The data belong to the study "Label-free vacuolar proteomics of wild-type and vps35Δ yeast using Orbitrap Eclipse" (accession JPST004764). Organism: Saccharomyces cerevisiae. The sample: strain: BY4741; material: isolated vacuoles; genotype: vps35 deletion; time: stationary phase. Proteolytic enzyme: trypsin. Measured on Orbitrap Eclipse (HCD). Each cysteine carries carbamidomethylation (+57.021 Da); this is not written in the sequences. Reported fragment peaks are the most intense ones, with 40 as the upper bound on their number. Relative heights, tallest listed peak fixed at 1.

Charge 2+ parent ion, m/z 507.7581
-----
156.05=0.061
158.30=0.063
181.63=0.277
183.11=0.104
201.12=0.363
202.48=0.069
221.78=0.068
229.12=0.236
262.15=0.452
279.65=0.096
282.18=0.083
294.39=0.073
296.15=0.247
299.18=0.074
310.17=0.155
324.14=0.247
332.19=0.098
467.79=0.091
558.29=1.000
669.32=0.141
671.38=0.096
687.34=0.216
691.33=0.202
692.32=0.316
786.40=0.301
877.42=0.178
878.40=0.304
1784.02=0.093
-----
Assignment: EVVEPEQGK, very strong
Formula: C43H71N11O17
Theoretical neutral mass: 1013.5029 Da
Matched intensity: 46%
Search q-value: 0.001
Order taken from the database: E1-V2, P5-E6, Q7-K9
Fragment matches:
201.12  a2
229.12  b2
279.65  y5 2+
310.17  b3-H2O
332.19  y3
558.29  y5
669.32  y6-H2O
687.34  y6
786.40  y7